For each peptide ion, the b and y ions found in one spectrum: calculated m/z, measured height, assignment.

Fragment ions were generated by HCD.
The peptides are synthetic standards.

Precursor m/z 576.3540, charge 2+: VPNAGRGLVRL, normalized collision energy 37
<pre>
(132.102; 135) <y1>
(197.128; 192) <b2>
(288.203; 96) <y2>
(311.171; 115) <b3>
(382.208; 77) <b4>
(383.222; 96) <b8 2+>
(387.271; 115) <y3>
(421.272; 115) <y8 2+>
(510.807; 634) <b10 2+>
(526.820; 999) <y10 2+>
(557.377; 403) <y5>
(595.331; 115) <b6>
(765.437; 230) <b8>
(864.505; 327) <b9>
(955.580; 77) <y9>
</pre>

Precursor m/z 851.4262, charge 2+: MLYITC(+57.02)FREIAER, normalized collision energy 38
<pre>
(175.119; 968) <y1>
(245.132; 999) <b2>
(304.162; 61) <y2>
(375.199; 108) <y3>
(408.195; 476) <b3>
(460.751; 46) <y7 2+>
(488.283; 215) <y4>
(521.279; 31) <b4>
(540.766; 46) <y8 2+>
(591.290; 46) <y9 2+>
(617.325; 138) <y5>
(622.327; 31) <b5>
(647.832; 31) <y10 2+>
(729.364; 92) <y11 2+>
(785.906; 46) <y12 2+>
(1085.527; 46) <b8>
(1181.573; 31) <y9>
(1214.570; 46) <b9>
(1398.691; 61) <b11>
(1527.733; 77) <b12>
</pre>

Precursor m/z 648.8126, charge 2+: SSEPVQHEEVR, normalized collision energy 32
<pre>
(175.071; 80) <b2>
(175.119; 70) <y1>
(274.187; 200) <y2>
(304.114; 30) <b3>
(335.169; 20) <y5 2+>
(399.199; 50) <y6 2+>
(401.167; 30) <b4>
(403.230; 60) <y3>
(448.733; 60) <y7 2+>
(497.259; 999) <y8 2+>
(500.235; 30) <b5>
(532.273; 120) <y4>
(561.781; 40) <y9 2+>
(605.297; 40) <y10 2+>
(669.331; 380) <y5>
(765.353; 20) <b7>
(797.390; 330) <y6>
(894.395; 20) <b8>
(896.458; 140) <y7>
(993.511; 609) <y8>
(1023.438; 30) <b9>
(1122.554; 50) <y9>
</pre>

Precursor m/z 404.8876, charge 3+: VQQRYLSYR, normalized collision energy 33
<pre>
(175.119; 569) <y1>
(228.134; 30) <b2>
(338.182; 100) <y2>
(425.214; 330) <y3>
(429.235; 60) <y6 2+>
(493.264; 649) <y7 2+>
(512.294; 40) <b4>
(538.298; 190) <y4>
(557.294; 999) <y8 2+>
(701.362; 220) <y5>
</pre>

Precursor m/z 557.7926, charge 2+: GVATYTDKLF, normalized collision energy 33
<pre>
(157.097; 999) <b2>
(166.086; 480) <y1>
(228.134; 370) <b3>
(279.170; 100) <y2>
(329.182; 150) <b4>
(393.705; 70) <y6 2+>
(407.265; 250) <y3>
(522.292; 240) <y4>
(623.340; 450) <y5>
(786.403; 440) <y6>
(836.415; 50) <b8>
(887.451; 290) <y7>
(949.499; 170) <b9>
(958.488; 270) <y8>
</pre>